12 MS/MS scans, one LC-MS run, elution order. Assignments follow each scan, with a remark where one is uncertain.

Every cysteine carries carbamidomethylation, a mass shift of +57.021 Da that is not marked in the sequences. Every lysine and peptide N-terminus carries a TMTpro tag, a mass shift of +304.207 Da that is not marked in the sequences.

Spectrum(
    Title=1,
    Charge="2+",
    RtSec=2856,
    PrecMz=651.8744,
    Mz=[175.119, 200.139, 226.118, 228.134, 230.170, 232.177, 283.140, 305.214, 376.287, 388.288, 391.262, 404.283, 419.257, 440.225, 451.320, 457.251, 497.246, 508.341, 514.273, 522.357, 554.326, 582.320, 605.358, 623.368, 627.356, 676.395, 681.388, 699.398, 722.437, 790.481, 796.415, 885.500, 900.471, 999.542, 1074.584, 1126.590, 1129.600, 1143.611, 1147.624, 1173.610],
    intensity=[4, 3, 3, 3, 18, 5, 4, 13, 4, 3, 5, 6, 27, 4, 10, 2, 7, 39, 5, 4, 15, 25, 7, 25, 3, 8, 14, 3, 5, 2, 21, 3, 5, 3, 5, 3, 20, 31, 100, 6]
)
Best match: VSNALGPQGR
ID confidence: 90%
Peak assignments: 175.119 y1, 305.214 tag ion, 376.287 a1, 404.283 b1, 440.225 y4-NH3, 457.251 y4, 497.246 y5-NH3, 514.273 y5, 605.358 b3, 627.356 y6, 676.395 b4

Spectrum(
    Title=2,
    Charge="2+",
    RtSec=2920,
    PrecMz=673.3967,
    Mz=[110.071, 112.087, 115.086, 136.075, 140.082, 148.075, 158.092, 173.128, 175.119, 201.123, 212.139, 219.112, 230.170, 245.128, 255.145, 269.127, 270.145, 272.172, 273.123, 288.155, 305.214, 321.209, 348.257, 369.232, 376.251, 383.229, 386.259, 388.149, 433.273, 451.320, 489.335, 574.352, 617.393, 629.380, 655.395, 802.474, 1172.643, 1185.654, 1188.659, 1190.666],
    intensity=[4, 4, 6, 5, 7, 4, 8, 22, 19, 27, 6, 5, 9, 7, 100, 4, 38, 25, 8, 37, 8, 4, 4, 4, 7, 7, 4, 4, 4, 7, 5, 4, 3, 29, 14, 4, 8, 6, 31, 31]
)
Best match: ALQNAQLQR
ID confidence: 90%
Peak assignments: 112.087 imm. R-NH3, 158.092 y1-NH3, 175.119 y1, 305.214 tag ion, 348.257 a1, 376.251 b1, 489.335 b2, 617.393 b3, 802.474 b5

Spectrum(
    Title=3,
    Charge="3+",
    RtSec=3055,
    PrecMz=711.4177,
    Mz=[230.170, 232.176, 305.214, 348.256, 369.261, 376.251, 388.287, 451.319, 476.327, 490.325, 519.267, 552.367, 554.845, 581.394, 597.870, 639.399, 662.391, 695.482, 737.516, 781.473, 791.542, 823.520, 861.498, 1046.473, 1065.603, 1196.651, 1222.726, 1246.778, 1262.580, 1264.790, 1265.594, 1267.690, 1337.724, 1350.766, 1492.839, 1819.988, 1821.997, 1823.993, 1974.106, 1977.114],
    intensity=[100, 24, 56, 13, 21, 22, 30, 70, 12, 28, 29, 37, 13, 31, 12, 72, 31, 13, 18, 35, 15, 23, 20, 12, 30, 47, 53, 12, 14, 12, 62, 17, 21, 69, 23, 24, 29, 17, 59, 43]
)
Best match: KLEENEAASTK
ID confidence: 99%
Peak assignments: 305.214 tag ion, 369.261 b1^2+, 451.319 y1, 490.325 b3^2+, 552.367 y2, 554.845 b4^2+, 639.399 y3, 737.516 b1, 781.473 y5, 1222.726 b5

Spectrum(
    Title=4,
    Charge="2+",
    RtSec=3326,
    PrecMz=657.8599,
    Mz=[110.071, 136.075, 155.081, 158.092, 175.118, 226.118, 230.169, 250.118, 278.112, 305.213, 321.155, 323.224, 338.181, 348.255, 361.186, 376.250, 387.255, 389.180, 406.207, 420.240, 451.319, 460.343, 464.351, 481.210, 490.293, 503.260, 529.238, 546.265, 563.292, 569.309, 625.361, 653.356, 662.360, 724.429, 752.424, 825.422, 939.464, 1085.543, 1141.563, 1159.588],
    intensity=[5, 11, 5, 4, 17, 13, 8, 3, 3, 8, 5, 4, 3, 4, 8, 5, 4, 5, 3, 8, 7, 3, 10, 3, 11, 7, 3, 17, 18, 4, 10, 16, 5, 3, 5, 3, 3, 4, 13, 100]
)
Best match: ANYVPGAYR
ID confidence: 99%
Peak assignments: 136.075 imm. Y, 158.092 y1-NH3, 175.118 y1, 226.118 int PGA, 305.213 tag ion, 321.155 y2-NH3, 338.181 y2, 348.255 a1, 376.250 b1, 389.180 int PGAY, 490.293 b2, 546.265 y5-NH3, 563.292 y5, 625.361 a3, 653.356 b3, 662.360 y6, 724.429 a4, 752.424 b4, 825.422 y7, 939.464 y8

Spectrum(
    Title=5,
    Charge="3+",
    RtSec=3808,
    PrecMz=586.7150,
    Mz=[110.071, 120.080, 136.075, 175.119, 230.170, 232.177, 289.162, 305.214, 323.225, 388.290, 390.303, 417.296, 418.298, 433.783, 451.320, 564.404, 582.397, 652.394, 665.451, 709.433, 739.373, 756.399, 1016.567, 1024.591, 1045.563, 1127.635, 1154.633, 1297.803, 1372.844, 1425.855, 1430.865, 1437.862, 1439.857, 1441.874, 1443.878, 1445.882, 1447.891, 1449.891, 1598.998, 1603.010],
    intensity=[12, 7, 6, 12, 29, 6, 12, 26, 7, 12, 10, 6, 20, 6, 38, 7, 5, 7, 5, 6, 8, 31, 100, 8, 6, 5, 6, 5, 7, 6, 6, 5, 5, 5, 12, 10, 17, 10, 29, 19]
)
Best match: KELNTLK
ID confidence: 90%
Peak assignments: 305.214 tag ion, 433.783 b2^2+, 451.320 y1, 564.404 y2, 665.451 y3

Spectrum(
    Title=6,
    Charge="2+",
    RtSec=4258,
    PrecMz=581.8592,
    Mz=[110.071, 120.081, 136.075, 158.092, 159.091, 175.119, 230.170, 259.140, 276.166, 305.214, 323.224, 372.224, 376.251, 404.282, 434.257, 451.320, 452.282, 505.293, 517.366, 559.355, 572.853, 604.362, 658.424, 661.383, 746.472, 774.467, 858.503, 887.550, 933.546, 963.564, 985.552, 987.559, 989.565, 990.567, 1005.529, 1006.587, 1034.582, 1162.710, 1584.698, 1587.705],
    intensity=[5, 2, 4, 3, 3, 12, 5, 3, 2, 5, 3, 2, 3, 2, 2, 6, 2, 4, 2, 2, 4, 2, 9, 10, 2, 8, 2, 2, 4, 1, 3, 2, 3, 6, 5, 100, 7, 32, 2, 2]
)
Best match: AEVGLLTR
ID confidence: 90%
Runners-up: AEVGILTR (5%)
Leucine and isoleucine cannot be told apart here.
Peak assignments under the best match: 158.092 y1-NH3, 175.119 y1, 259.140 y2-NH3, 276.166 y2, 305.214 tag ion, 372.224 y3-NH3, 376.251 b1, 505.293 b2, 559.355 y5, 572.853 prec-H2O^2+, 604.362 b3, 658.424 y6, 661.383 b4, 746.472 a5, 774.467 b5, 887.550 b6, 1162.710 prec

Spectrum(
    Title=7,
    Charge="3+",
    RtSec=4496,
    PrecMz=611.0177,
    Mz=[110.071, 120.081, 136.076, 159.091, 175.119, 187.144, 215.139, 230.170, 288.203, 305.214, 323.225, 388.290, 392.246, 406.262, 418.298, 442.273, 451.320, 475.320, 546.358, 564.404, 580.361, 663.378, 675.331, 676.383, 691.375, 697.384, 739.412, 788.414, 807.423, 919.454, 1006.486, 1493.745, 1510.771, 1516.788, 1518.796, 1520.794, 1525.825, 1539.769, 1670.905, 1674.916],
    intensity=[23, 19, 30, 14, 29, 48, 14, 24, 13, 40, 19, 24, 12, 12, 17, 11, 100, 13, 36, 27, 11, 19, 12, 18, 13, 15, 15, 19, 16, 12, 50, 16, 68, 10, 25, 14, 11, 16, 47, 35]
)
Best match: ESLMQFSKPR
ID confidence: 60%
Peak assignments: 120.081 imm. F, 175.119 y1, 305.214 tag ion, 406.262 a1

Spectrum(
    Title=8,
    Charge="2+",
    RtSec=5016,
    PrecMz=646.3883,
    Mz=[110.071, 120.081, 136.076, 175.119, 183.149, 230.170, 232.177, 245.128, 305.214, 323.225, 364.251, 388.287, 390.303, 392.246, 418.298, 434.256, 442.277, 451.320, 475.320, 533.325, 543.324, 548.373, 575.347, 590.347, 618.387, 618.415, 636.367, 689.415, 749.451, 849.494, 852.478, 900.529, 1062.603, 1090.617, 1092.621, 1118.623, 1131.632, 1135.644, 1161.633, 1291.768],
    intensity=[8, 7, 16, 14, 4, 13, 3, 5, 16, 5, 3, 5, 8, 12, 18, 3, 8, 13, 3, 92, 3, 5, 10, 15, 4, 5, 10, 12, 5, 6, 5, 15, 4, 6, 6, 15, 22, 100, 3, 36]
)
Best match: SPFITPIGR
ID confidence: 90%
Peak assignments: 120.081 imm. F, 175.119 y1, 305.214 tag ion, 364.251 a1, 392.246 b1, 442.277 y4, 543.324 y5, 636.367 b3, 749.451 b4, 900.529 y8, 1291.768 prec

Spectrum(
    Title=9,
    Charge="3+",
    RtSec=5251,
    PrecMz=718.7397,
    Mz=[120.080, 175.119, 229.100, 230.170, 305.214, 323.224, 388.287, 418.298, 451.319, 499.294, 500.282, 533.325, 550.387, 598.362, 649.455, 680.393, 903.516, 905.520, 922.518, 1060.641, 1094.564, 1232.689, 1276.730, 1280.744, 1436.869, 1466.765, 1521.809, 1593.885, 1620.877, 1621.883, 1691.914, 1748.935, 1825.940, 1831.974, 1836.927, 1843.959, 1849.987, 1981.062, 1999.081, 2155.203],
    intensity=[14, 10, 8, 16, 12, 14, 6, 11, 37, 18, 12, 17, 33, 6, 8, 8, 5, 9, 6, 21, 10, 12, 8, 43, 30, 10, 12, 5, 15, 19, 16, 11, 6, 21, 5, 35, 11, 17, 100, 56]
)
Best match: LDFLEGDQKPVER
ID confidence: 99%
Peak assignments: 120.080 imm. F, 175.119 y1, 305.214 tag ion, 418.298 b1, 500.282 y4, 533.325 b2, 680.393 b3, 922.518 b5, 1060.641 y6, 1094.564 b7, 1232.689 y8, 1621.883 y11

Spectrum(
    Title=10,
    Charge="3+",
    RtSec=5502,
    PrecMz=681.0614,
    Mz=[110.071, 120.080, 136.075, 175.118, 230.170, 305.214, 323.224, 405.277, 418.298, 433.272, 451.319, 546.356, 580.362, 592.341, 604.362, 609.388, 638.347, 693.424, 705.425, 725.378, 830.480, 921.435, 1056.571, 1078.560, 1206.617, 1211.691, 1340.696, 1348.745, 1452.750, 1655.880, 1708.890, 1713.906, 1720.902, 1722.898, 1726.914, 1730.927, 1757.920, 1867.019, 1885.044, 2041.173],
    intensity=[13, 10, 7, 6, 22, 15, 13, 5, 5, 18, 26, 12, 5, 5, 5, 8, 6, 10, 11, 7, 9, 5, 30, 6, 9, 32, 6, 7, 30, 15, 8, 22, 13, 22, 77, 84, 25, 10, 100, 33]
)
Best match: QLTRREMEIEK
ID confidence: 90%
Peak assignments: 305.214 tag ion, 405.277 a1, 433.272 b1, 451.319 y1, 546.356 b2, 580.362 y2, 2041.173 prec

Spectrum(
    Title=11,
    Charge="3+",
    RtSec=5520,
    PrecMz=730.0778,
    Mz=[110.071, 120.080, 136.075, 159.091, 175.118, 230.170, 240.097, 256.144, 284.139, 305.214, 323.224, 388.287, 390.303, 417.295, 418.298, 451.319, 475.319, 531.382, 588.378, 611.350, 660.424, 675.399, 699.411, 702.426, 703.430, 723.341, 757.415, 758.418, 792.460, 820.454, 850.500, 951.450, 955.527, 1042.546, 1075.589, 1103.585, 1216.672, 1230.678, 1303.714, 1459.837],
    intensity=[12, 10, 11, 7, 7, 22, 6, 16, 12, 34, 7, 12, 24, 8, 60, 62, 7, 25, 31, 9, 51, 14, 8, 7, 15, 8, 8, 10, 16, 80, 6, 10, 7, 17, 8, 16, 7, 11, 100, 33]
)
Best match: LLECPWLQQQHK
ID confidence: 99%
Peak assignments: 110.071 imm. H, 159.091 imm. W, 256.144 int PW-CO, 284.139 int PW, 305.214 tag ion, 390.303 a1, 418.298 b1, 451.319 y1, 531.382 b2, 588.378 y2, 660.424 b3, 699.411 y3-NH3, 792.460 a4, 820.454 b4, 955.527 y5-NH3, 1075.589 a6, 1103.585 b6, 1216.672 b7

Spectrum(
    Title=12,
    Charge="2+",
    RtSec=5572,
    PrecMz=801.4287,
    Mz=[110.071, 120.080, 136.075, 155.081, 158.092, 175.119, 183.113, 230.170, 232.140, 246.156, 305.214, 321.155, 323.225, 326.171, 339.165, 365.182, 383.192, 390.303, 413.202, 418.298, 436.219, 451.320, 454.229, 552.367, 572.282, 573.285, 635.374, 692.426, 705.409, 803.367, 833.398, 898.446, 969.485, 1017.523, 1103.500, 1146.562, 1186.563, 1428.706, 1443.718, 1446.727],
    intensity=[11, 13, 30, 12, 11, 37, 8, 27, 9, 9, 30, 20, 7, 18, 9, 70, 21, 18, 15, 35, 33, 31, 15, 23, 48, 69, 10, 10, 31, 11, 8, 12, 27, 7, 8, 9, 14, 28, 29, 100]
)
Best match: LSEAPLDSFYR
ID confidence: 90%
Peak assignments: 120.080 imm. F, 136.075 imm. Y, 158.092 y1-NH3, 175.119 y1, 305.214 tag ion, 321.155 y2-NH3, 326.171 int PLD, 390.303 a1, 413.202 int PLDS, 418.298 b1, 572.282 y4, 705.409 b4

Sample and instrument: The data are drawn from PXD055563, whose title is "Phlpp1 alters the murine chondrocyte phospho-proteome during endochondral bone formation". Source organism: Mus musculus. Experimental condition: material: chondrocytes; extract: total protein (unenriched); fraction: 04. Cleaved with trypsin. Recorded on Orbitrap Fusion Lumos.